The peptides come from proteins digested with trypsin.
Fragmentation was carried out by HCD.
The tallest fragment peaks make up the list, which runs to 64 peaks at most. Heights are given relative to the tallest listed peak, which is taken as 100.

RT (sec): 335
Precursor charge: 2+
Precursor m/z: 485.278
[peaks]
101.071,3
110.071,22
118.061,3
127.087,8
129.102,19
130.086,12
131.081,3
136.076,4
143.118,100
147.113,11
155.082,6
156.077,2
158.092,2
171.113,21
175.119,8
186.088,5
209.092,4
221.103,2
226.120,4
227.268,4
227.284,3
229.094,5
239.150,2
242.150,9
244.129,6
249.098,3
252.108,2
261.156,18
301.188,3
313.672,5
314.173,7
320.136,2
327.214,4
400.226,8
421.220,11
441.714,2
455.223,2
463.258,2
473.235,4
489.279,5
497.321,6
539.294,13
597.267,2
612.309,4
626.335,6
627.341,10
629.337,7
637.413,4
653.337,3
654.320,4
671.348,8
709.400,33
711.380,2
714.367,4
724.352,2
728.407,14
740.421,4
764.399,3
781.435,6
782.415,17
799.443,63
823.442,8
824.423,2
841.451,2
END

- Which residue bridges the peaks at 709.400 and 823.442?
  gap=114.042; residue=asparagine (N); residue mass=114.043

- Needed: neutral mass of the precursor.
  Taking the proton mass 1.00728 off the m/z and then multiplying by 2 gives 968.541 Da.

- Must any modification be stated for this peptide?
  No reportable modification.

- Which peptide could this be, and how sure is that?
  GIAVRPDNK (confident)

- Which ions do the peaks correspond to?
  129.102 is y1-18, 130.086 is y1-17, 143.118 is a2, 147.113 is y1, 171.113 is b2, 242.150 is b3, 244.129 is y2-17, 261.156 is y2, 327.214 is int. AVR, 400.226 is y7(2+), 455.223 is y4-18, 473.235 is y4, 497.321 is b5, 612.309 is y5-17, 629.337 is y5, 709.400 is b7, 711.380 is y6-17, 728.407 is y6, 781.435 is y7-18, 782.415 is y7-17, 799.443 is y7, 823.442 is b8